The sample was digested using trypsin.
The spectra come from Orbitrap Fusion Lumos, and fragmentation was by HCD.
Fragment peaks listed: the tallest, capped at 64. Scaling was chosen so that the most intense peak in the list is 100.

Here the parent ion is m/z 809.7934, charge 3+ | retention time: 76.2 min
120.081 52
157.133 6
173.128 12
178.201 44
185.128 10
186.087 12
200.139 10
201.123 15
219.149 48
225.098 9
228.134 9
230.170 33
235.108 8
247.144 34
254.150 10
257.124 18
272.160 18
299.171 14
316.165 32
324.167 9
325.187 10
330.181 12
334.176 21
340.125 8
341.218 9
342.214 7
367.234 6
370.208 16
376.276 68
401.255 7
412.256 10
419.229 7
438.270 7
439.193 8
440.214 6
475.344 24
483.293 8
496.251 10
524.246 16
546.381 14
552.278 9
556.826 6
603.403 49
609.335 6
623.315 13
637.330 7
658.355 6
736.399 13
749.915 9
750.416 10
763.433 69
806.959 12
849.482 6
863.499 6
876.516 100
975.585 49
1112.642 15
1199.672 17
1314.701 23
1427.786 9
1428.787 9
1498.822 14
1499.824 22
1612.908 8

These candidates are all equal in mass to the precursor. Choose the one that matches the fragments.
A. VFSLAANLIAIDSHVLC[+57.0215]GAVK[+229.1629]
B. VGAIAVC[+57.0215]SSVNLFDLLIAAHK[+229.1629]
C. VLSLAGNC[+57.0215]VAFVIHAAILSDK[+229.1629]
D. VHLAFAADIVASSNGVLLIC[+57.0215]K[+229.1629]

VFSLAANLIAIDSHVLC[+57.0215]GAVK[+229.1629], candidate A. b and y ions matched to peaks: 16 for A, 4 for B, 2 for C and 1 for D.

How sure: almost certain
Fragment annotation: Imm-F 120.081; int LA-CO 157.133; int SL-CO 173.128; int LA 185.128; int AN 186.087; int NL-CO 200.139; int SL 201.123; a2 219.149; int SH 225.098; int NL 228.134; tag ion 230.170; int FS 235.108; b2 247.144; int SLA-H2O 254.150; int AAN 257.124; int SLA 272.160; int ANL 299.171; b3-H2O 316.165; int SHV 324.167; b3 334.176; int DSH 340.125; int NLI 341.218; int LAAN 370.208; y1 376.276; int ANLI 412.256; int FSLA 419.229; int DSHV 439.193; y2 475.344; y3 546.381; y8^2+ 556.826; y4 603.403; y12^2+ 749.915; y12^2+ isotope 750.416; y5 763.433; y6 876.516; y7 975.585; y8 1112.642; y9 1199.672; y10 1314.701; y11 1427.786; y11 isotope 1428.787; y12 1498.822; y12 isotope 1499.824